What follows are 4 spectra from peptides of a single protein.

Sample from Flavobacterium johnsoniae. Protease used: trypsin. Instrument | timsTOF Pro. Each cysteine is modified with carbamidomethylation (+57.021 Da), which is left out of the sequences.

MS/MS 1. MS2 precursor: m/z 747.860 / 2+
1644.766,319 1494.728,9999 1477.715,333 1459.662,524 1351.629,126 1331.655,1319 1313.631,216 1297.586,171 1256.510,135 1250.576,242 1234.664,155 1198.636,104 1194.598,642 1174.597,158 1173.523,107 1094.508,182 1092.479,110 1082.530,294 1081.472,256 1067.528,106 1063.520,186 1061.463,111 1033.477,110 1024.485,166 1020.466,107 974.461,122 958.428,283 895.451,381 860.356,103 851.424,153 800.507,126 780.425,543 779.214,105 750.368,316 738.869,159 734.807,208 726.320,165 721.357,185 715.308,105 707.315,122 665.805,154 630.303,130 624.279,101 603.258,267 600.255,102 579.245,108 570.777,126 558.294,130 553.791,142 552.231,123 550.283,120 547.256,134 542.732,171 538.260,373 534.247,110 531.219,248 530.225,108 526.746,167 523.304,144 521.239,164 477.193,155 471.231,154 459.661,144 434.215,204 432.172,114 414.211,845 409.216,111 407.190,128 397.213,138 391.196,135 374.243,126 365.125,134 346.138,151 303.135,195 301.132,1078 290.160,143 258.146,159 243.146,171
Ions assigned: {"374.243": "y3", "780.425": "y7", "895.451": "y8", "1024.485": "y9", "1194.598": "y11", "1331.655": "y12", "301.132": "b2", "414.211": "b3", "471.231": "b4", "715.308": "b6", "958.428": "b9", "243.146": "y2-H2O", "1063.520": "y10-H2O", "1313.631": "y12-H2O", "665.805": "b12-H2O^2+", "738.869": "prec-H2O^2+", "1494.728": "prec", "391.196": "YLN internal", "407.190": "GSVY internal"}
Suggested sequence: YHLGQ[Deamidated]DGSVYLNK (confidence 99%)

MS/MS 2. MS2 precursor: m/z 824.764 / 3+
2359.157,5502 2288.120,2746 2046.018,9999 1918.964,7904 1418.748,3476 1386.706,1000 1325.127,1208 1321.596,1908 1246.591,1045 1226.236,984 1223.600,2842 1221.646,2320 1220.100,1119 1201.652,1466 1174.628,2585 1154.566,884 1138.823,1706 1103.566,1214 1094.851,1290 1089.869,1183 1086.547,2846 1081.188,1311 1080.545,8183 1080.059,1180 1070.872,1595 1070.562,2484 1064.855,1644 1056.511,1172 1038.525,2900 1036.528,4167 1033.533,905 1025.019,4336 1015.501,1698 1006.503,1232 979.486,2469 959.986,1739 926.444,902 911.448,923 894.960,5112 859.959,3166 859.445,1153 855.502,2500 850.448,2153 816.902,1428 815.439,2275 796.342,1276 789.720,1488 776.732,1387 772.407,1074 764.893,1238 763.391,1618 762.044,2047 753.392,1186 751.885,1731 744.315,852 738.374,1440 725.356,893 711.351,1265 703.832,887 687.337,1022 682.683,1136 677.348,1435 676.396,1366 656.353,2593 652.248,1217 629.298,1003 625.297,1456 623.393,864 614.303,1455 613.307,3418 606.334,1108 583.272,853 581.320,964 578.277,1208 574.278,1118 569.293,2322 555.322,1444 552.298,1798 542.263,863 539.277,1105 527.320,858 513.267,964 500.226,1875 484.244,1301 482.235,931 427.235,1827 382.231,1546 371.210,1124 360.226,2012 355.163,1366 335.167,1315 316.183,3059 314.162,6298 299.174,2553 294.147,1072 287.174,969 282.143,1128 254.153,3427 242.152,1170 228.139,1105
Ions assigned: {"360.226": "y3", "1103.566": "y10", "552.298": "y10^2+", "1174.628": "y11", "1418.748": "y13", "859.445": "y16^2+", "894.960": "y17^2+", "2046.018": "y19", "1080.059": "y20^2+", "2288.120": "y21", "763.391": "y21^3+", "2359.157": "y22", "555.322": "b5", "1006.503": "b19^2+", "1015.501": "y9-NH3", "1086.547": "y10-NH3", "850.448": "y16-H2O^2+", "738.374": "b7-NH3", "1036.528": "b10-H2O", "1154.566": "b22-H2O^2+", "527.320": "a5"}
Suggested sequence: IAELQEAADLMLAADDKNVTVNK (confidence 99%)

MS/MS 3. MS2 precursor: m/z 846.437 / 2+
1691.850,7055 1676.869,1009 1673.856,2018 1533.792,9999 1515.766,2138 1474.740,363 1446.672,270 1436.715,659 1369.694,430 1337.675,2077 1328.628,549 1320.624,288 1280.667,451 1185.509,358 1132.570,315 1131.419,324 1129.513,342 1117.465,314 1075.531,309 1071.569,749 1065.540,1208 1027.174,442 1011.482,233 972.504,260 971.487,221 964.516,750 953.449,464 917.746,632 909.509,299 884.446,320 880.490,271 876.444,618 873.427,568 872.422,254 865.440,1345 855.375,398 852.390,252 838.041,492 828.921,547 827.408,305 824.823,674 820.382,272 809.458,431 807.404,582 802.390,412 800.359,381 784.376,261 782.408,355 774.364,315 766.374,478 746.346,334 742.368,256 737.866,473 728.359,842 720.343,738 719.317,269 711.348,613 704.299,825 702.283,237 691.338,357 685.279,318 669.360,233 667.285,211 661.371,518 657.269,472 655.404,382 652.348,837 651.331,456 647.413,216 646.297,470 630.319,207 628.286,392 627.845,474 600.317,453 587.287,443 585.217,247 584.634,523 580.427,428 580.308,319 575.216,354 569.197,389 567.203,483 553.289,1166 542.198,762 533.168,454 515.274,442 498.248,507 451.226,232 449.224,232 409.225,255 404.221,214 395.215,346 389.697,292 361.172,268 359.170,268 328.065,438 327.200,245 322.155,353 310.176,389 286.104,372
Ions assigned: {"580.308": "y5", "766.374": "y7", "865.440": "y8", "964.516": "y9", "1065.540": "y10", "1280.667": "y12", "1337.675": "y13", "1436.715": "y14", "1533.792": "y15", "728.359": "b8", "1446.672": "b15", "1320.624": "y13-NH3", "1515.766": "y15-H2O"}
Suggested sequence: GTPVGSQTVVDANGYVK (confidence 99%)

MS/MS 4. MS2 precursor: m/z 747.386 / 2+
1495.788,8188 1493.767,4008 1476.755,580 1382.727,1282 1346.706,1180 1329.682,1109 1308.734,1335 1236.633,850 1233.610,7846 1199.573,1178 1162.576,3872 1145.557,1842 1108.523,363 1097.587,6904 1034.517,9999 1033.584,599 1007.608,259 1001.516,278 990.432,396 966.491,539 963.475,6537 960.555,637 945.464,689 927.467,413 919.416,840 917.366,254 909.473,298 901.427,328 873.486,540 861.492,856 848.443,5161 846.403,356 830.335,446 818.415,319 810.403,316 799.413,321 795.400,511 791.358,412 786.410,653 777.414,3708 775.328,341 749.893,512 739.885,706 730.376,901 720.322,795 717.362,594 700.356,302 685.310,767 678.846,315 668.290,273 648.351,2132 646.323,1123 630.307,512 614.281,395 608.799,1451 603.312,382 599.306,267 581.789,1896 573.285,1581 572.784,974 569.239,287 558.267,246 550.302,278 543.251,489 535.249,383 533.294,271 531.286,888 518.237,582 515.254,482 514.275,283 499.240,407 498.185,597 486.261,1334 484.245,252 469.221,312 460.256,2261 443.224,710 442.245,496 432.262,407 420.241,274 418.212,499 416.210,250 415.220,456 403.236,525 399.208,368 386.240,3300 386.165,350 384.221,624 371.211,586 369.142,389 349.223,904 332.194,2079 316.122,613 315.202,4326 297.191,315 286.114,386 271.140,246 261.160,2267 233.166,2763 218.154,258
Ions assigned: {"218.154": "y2", "315.202": "y3", "386.240": "y4", "777.414": "y7", "848.443": "y8", "963.475": "y9", "1034.517": "y10", "1162.576": "y11", "581.789": "y11^2+", "1233.610": "y12", "1346.706": "y13", "261.160": "b2", "332.194": "b3", "460.256": "b4", "531.286": "b5", "646.323": "b6", "717.362": "b7", "846.403": "b8", "945.464": "b9", "1108.523": "b10", "297.191": "y3-H2O", "416.210": "y8-NH3^2+", "1145.557": "y11-NH3", "572.784": "y11-H2O^2+", "573.285": "y11-NH3^2+", "608.799": "y12-NH3^2+", "1329.682": "y13-NH3", "442.245": "b4-H2O", "443.224": "b4-NH3", "514.275": "b5-NH3", "927.467": "b9-H2O", "233.166": "a2", "432.262": "a4", "1493.767": "prec", "271.140": "AQA internal", "384.221": "LAQA internal", "386.165": "AQAD internal"}
Suggested sequence: FLAQADAEVYAPAK (confidence 99%)

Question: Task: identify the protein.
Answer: Starch-binding associating with outer membrane (SAMN05444388_102377, A0A1M5J402).

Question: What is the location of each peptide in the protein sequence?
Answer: FLAQADAEVYAPAK (166-179), IAELQEAADLMLAADDKNVTVNK (189-211), YHLGQDGSVYLNK (231-243), GTPVGSQTVVDANGYVK (522-538).

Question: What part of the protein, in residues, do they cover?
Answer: Covered: 67 of 577 residues = 12%.